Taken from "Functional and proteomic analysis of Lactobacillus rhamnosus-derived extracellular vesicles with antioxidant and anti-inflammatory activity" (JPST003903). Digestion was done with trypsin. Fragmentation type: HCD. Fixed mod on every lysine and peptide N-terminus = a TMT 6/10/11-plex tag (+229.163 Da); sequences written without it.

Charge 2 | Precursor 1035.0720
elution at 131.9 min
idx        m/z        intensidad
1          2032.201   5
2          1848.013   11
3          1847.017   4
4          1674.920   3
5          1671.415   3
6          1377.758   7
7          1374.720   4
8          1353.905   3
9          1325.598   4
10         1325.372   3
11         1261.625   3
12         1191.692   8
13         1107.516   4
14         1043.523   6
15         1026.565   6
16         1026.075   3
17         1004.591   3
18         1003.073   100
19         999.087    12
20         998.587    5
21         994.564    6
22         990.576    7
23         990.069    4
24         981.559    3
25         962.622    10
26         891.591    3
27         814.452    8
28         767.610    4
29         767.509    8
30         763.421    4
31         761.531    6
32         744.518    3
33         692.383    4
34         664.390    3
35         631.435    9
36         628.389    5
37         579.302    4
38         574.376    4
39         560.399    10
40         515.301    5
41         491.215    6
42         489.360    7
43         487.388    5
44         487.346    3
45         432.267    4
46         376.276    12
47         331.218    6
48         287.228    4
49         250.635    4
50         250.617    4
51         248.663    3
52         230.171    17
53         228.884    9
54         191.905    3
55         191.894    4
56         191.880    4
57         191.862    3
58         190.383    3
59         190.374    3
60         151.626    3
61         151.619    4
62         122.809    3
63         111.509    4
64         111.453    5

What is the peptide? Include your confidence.
TTM(+15.99)IADNDAFIAALK - secure

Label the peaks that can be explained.
intact tag 230.171, b1 331.218, y1 376.276, b2 432.267, y2 489.360, b3-CH4SO 515.301, y3 560.399, b3 579.302, b4-CH4SO 628.389, y4 631.435, a4 664.390, b4 692.383, y5 744.518, b5 763.421, b6-CH4SO 814.452, y6 891.591, y7 962.622, precursor-CH4SO++ 1003.073, precursor-H2O++ 1026.075, precursor-NH3++ 1026.565, b8-CH4SO 1043.523, b8 1107.516, y9 1191.692, b10-CH4SO 1261.625, y11 1377.758, y14-CH4SO 1674.920